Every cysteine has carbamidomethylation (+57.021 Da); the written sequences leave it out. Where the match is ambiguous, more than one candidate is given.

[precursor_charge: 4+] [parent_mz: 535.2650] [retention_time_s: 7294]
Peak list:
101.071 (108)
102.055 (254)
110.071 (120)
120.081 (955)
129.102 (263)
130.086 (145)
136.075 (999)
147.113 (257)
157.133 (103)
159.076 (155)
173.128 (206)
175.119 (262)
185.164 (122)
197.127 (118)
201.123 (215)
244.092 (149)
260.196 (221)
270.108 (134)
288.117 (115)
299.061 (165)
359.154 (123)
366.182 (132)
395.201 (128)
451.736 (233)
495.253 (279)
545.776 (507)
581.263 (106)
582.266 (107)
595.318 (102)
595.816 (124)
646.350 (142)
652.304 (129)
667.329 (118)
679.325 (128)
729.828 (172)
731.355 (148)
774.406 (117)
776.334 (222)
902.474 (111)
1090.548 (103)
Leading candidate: ASEALSFNEVTSGAQDDLRK, almost certain, 99%
Modifications: none
Theoretical neutral mass: 2137.0287 Da
Precursor mass error: +1.0 ppm
Organism: Homo sapiens
Stretches of unproven order: A1-S2, L5-E9, G13-A14, D16-R19
Matched peaks:
- 147.113: y1
- 646.350: y5
- 774.406: y6
- 902.474: y8
- 451.736: y8^2
- 495.253: y9^2
- 1090.548: y10
- 545.776: y10^2
- 595.318: y11^2
- 159.076: b2
- 288.117: b3
- 359.154: b4
- 129.102: y1-H2O
- 130.086: y1-NH3
- 270.108: b3-H2O
- 173.128: int(LS-CO)
- 201.123: int(LS)
- 244.092: int(NE)
- 101.071: immonium Q
- 102.055: immonium E
- 120.081: immonium F
- 595.816: y11^2 M+1

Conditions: The sample is from Homo sapiens. Experimental condition: material: colorectal tissue, microdissected cells (FFPE); clinical group: adenoma. The peptides result from digestion with trypsin. Dissociation method: HCD.